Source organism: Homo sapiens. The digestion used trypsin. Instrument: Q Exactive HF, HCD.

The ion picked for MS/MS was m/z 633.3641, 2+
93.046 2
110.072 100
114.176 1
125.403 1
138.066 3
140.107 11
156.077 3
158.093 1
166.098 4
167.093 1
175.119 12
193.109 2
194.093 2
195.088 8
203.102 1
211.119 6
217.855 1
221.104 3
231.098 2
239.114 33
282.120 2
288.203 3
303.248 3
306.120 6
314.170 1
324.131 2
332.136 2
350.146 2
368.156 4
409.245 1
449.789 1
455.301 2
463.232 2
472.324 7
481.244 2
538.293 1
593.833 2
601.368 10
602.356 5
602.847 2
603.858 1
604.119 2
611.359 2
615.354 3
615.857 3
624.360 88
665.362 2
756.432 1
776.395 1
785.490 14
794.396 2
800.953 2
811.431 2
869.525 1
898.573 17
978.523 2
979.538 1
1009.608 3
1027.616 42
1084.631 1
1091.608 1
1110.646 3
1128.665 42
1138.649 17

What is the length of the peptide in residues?
9 residues.

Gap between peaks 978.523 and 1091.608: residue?
The spacing of 113.085 matches leucine or isoleucine (L/I), whose residue mass is 113.084.

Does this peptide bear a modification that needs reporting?
Yes. Modification(s): propionylation on K5 and propionylation on K7.

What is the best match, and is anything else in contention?
HTELK(prop)EK(prop)LR, probability 0.90

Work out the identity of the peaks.
m/z 175.12: y(1)
m/z 288.20: y(2)
m/z 472.32: y(3)
m/z 601.37: y(4)
m/z 785.49: y(5)
m/z 898.57: y(6)
m/z 449.79: y(6)++
m/z 1027.62: y(7)
m/z 1128.67: y(8)
m/z 239.11: b(2)
m/z 368.16: b(3)
m/z 481.24: b(4)
m/z 665.36: b(5)
m/z 978.52: b(7)
m/z 1091.61: b(8)
m/z 158.09: y(1)-NH3
m/z 455.30: y(3)-NH3
m/z 1009.61: y(7)-H2O
m/z 1110.65: y(8)-H2O
m/z 221.10: b(2)-H2O
m/z 350.15: b(3)-H2O
m/z 463.23: b(4)-H2O
m/z 776.40: b(6)-H2O
m/z 211.12: a(2)
m/z 624.36: parent-H2O++
m/z 203.10: int. TE-CO
m/z 231.10: int. TE
m/z 314.17: int. K(prop)E
m/z 110.07: immonium H

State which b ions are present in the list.
b2, b3, b4, b5, b7 and b8.

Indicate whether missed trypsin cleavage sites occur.
No missed cleavages.

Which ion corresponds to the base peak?
m/z 110.072 corresponds to immonium H, i.e. the immonium ion of histidine.